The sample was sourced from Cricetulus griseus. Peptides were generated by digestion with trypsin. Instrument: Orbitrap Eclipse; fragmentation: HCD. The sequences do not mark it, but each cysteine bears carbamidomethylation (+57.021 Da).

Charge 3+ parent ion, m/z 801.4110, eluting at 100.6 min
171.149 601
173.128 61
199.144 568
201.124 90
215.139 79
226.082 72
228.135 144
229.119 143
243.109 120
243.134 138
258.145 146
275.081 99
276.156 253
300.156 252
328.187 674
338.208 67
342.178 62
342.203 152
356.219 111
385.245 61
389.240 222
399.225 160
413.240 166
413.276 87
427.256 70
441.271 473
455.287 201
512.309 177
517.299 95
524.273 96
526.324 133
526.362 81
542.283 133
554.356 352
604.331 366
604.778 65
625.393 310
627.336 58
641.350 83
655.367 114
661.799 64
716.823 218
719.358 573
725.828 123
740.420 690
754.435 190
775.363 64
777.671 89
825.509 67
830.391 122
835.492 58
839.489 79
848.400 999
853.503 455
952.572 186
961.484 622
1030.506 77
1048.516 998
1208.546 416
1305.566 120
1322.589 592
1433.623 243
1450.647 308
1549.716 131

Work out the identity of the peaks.
y2 +EK 276.156, y3 +I 389.240, y4 +Q 517.299, y5 +S 604.331, y6 +D 719.358, y7 +E 848.400, y8 +L 961.484, y9 +S 1048.516, y10 +C 1208.546, y10++ 604.778, y11 +N 1322.589, y11++ 661.799, y12 +Q 1450.647, y12++ 725.828, y13 +V 1549.716, y13++ 775.363, b2 +VV 199.144, b3 +E 328.187, b4 +L 441.271, b5 +L 554.356, b6 +A 625.393, b7 +D 740.420, b8 +I 853.503, b9 +V 952.572, y2-H2O 258.145, y7-H2O 830.391, y9-H2O 1030.506, y11-NH3 1305.566, y12-NH3 1433.623, y12-H2O++ 716.823, b8-H2O 835.492, a2 171.149, a4 413.276, a5 526.362, a8 825.509, int. SL-CO 173.128, int. SL 201.124, int. EL-CO 215.139, int. VQ 228.135, int. VE 229.119, int. QN 243.109, int. EL 243.134, int. NC 275.081, int. LAD 300.156, int. ELL-H2O 338.208, int. VQN 342.178, int. VEL 342.203, int. ELL 356.219, int. ADIV 399.225, int. LLAD 413.240, int. ELLA 427.256, int. VELL 455.287

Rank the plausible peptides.
VVELLADIVQNCSLEDSQIEK
Assignment confidence: firm, 99%